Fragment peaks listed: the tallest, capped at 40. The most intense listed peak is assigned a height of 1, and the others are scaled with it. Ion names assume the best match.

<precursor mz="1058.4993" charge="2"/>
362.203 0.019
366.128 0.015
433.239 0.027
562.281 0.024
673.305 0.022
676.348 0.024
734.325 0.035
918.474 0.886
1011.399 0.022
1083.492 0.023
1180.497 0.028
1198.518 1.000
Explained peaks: nothing assigned
Leading candidate: none found

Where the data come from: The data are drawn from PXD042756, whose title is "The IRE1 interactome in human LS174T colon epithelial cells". In terms of species, the sample is from Homo sapiens. Sample conditions: strain: LS174T; material: colon epithelial cell line. Cleavage enzyme: trypsin. MS/MS acquired on Q Exactive. Fragments with a clear isotope pattern were recalculated as singly charged ions.